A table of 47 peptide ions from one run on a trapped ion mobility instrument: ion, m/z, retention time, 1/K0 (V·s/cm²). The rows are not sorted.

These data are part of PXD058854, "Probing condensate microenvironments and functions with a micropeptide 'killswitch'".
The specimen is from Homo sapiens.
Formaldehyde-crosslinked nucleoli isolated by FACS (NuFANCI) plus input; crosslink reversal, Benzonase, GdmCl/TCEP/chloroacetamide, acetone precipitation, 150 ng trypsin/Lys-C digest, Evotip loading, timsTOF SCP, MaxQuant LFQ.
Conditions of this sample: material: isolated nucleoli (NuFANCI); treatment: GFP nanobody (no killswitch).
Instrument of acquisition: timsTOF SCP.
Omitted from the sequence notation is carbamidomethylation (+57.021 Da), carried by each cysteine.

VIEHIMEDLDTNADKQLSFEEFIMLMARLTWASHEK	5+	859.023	62.7	1.042
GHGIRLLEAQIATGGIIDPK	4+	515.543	41.4	0.843
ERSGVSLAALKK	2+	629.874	19.6	0.932
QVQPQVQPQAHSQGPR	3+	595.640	14.1	0.855
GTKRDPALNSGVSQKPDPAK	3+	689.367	12.7	0.862
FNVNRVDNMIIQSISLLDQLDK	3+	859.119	63.4	0.973
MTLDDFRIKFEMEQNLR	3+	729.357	46.0	0.956
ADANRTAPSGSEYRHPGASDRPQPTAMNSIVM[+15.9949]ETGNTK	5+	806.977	24.3	1.000
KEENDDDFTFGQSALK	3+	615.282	31.7	0.833
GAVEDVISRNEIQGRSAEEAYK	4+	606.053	29.1	0.853
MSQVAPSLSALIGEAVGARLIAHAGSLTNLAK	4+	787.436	61.6	1.050
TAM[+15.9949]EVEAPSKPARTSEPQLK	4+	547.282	17.9	0.852
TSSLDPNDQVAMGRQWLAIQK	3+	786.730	41.3	0.965
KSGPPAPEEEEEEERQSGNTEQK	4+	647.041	13.0	0.853
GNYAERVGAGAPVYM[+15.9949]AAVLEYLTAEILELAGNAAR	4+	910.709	64.8	1.061
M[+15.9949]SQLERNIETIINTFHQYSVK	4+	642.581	58.5	0.898
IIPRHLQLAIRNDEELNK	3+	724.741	29.6	0.942
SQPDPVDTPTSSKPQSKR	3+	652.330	12.7	0.835
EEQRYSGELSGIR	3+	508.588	21.6	0.773
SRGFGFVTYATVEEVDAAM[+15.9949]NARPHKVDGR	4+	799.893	45.1	0.988
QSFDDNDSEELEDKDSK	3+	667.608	17.9	0.904
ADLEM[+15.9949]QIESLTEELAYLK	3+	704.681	63.4	0.956
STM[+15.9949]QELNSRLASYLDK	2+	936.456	42.1	1.169
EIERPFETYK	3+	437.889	23.5	0.774
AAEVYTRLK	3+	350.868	17.3	0.669
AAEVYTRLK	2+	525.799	17.3	0.875
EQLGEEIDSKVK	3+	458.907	22.8	0.756
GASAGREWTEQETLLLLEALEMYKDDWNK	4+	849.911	62.3	1.046
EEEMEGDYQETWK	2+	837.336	26.4	1.027
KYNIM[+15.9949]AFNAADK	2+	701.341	24.3	0.967
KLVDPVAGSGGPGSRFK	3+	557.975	23.5	0.904
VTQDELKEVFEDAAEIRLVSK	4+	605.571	51.8	0.879
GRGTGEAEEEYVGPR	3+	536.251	16.4	0.799
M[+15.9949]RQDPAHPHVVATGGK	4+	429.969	11.5	0.793
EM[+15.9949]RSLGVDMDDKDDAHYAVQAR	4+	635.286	24.1	0.881
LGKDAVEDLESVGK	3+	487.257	31.3	0.738
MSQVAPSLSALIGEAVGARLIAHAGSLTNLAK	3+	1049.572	61.6	1.257
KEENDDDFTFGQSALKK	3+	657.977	26.9	0.912
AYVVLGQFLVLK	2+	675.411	56.5	1.023
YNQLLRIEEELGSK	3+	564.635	41.6	0.822
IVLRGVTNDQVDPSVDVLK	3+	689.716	39.1	0.862
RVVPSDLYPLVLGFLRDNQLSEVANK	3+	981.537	61.3	1.188
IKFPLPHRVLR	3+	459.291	28.8	0.755
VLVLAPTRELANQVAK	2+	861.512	37.3	1.178
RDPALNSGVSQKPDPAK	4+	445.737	14.3	0.768
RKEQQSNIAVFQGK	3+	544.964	18.4	0.782
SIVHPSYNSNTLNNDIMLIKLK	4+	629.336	43.5	0.901